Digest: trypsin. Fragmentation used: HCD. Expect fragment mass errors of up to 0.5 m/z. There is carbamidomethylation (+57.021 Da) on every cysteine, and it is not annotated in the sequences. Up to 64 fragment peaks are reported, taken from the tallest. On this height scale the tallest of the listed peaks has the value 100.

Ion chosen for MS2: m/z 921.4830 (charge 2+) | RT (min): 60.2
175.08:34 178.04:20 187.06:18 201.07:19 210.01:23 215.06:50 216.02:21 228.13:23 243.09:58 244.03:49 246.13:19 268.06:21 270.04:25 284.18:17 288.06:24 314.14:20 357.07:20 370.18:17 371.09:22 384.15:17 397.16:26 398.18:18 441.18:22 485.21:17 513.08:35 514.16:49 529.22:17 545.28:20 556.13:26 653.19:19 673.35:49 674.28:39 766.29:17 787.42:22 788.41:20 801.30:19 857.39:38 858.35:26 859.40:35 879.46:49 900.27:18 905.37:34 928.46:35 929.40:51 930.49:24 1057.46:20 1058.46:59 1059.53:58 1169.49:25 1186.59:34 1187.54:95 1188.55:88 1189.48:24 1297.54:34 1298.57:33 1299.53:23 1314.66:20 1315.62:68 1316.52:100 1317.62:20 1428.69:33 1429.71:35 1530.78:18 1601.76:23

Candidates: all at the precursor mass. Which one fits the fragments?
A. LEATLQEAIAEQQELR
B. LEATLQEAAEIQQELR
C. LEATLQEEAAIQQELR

Candidate C: LEATLQEEAAIQQELR. Matched b and y ions stand at 12 for A, 12 for B and 14 for C.

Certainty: almost certain, 99%
Peak identities:
- y1, 175.08
- a2, 215.06
- b2, 243.09
- y2, 288.06
- b3, 314.14
- b4-18, 397.16
- y9^2, 529.22
- y4, 545.28
- y5, 673.35
- y7, 857.39
- y7 13C, 858.35
- y8, 928.46
- y9, 1057.46
- b11, 1169.49
- y10, 1186.59
- b12, 1297.54
- b12 13C, 1298.57
- y11, 1314.66